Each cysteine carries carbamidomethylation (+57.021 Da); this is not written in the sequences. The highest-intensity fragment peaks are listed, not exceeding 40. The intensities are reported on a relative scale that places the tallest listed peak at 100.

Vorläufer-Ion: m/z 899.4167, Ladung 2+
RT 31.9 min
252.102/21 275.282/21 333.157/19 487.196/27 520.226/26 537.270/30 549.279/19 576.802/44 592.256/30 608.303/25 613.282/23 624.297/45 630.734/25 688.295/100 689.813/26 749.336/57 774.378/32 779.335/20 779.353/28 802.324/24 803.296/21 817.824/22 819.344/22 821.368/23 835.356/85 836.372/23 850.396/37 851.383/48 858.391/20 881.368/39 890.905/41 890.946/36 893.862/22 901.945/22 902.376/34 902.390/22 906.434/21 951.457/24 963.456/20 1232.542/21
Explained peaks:
y4	549.279
y10 2+	624.297
b6	688.295
b12 2+	689.813
y6	749.336
y13 2+	774.378
b7	835.356
y7	850.396
p-NH3 2+	890.905
b11-NH3	1232.542
Suggested sequence: SYVNSHFITAEECLK
Assignment confidence: 99%
Alternatives: -
Modified residues: only the fixed ones
Chemical formula: C79H120N20O26S
Calculated mass: 1796.8403 Da
Precursor error: -11.9 ppm
Matched intensity: 37%
Cleavages seen: 8 of 14
Measured neutral mass: 1796.819 Da
Stretches of unproven order: S1-Y2, V3-S5, A10-E11, C13-K15

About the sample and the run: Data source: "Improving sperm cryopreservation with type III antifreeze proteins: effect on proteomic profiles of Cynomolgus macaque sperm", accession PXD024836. The digest was prepared with trypsin. The spectra were recorded on timsTOF Pro.